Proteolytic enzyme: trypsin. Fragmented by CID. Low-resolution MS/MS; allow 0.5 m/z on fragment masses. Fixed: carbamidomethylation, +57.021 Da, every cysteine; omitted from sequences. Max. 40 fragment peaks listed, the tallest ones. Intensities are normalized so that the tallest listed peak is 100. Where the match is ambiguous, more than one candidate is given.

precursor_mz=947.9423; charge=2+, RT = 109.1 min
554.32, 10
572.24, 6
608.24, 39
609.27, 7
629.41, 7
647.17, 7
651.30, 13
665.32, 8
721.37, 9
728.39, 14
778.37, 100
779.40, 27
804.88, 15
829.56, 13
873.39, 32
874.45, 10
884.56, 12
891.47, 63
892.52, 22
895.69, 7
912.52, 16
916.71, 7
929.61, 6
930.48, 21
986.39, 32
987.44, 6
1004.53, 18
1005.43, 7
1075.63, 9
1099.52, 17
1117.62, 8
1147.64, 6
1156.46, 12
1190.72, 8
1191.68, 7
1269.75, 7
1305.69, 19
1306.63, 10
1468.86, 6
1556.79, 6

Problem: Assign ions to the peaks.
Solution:
608.24  y5
721.37  y6 +L
778.37  y7 +G
891.47  y8 +I
1075.63  y10 +AI
1190.72  y11 +D
1305.69  y12 +D
1468.86  y13 +Y
1117.62  b10
572.24  b5-H2O
873.39  b8-H2O
1099.52  b10-H2O
1269.75  b12-H2O
1004.53  y9 or b9
609.27  y5 M+1
779.40  y7 M+1
874.45  b8-H2O M+1
892.52  y8 M+1
1191.68  y11 M+1
1306.63  y12 M+1

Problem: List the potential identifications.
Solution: {"EPISYDDAIIGLGCEDK": "99%"}

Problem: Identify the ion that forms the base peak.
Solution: mz=778.37; ion=y7; description=the last 7 residues (GLGCEDK), charge 1+

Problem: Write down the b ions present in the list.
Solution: b10.

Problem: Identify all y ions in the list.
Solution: y5, y6, y7, y8, y10, y11, y12 and y13.

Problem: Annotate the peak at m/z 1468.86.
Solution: Peak m/z 1468.86 -> y13: the last 13 residues (YDDAIIGLGCEDK), charge 1+.